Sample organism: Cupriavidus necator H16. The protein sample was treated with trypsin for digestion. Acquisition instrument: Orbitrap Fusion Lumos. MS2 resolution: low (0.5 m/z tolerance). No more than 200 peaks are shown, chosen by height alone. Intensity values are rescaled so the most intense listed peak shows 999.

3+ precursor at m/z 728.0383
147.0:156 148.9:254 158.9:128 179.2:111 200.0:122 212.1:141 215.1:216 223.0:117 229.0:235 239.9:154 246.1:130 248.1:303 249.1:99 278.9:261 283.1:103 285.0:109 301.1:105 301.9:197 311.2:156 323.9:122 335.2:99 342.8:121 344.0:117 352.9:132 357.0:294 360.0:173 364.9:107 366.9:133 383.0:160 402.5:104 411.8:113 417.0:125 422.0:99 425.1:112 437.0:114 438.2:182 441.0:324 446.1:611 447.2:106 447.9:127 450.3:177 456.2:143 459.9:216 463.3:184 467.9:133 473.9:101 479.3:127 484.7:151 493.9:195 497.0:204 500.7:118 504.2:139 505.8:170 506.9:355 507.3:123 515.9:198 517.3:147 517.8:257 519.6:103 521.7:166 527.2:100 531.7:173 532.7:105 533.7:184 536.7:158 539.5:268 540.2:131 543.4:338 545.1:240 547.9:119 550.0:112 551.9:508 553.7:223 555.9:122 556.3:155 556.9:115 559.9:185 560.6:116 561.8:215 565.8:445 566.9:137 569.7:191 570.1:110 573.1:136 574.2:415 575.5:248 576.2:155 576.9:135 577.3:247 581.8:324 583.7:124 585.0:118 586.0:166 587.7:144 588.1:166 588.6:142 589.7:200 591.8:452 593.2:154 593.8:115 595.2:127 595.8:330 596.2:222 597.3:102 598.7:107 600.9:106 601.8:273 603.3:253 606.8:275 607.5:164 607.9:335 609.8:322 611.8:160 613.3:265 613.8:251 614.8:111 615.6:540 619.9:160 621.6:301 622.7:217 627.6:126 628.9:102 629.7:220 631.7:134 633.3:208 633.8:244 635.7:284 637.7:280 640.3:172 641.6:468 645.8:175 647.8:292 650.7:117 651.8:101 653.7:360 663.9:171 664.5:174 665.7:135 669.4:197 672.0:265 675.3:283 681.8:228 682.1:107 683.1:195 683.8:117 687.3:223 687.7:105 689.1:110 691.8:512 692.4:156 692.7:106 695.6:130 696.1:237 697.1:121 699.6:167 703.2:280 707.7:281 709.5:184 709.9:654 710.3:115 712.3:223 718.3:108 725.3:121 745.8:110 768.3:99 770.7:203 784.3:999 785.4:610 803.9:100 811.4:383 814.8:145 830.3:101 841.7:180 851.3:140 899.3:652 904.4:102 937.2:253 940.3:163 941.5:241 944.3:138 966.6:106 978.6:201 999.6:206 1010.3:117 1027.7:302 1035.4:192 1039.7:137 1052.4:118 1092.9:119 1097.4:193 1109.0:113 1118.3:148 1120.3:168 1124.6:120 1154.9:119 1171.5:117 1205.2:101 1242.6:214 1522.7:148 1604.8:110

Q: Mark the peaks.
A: 246.1 = y2, 446.1 = y4, 574.2 = y5, 687.3 = y6, 784.3 = y7, 899.3 = y8, 1242.6 = y11, 621.6 = y11++, 712.3 = b6, 811.4 = b7, 940.3 = b8, 904.4 = b16++, 447.2 = y4 iso1

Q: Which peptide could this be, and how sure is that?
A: ELLQEVVEQSQDPLQAEAR
Assignment confidence: very high, 99%